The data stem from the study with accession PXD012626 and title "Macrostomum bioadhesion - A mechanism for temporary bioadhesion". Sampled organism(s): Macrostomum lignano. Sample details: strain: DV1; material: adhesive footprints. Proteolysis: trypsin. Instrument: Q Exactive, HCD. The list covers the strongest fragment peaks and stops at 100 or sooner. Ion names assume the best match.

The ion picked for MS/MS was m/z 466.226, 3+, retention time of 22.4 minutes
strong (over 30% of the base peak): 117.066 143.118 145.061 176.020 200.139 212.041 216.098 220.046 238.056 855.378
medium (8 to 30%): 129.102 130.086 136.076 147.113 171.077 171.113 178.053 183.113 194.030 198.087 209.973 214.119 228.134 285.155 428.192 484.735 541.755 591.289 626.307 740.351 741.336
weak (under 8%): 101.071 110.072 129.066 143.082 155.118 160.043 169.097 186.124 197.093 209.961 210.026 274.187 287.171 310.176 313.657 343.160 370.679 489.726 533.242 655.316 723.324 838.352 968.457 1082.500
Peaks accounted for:
- y_1, 147.11
- y_2, 310.18
- y_4, 626.31
- y_4^2, 313.66
- y_5, 740.35
- y_5^2, 370.68
- y_6, 855.38
- y_6^2, 428.19
- y_7, 968.46
- y_7^2, 484.74
- y_8, 1082.50
- y_8^2, 541.76
- y_9^2, 591.29
- y_11^2, 655.32
- b_2, 145.06
- b_3, 216.10
- y_1-H2O, 129.10
- y_1-NH3, 130.09
- y_5-NH3, 723.32
- y_6-NH3, 838.35
- y_8-NH3^2, 533.24
- b_3-H2O, 198.09
- a_2, 117.07
- int(GAV), 228.13
- int(AVN), 285.16
- int(NLN(deam)), 343.16
- imm Y, 136.08
Plausible peptides:
- SGAVNLN(deam)NC(cam)RYK: 95%
Molecular formula: C57H93N19O20S | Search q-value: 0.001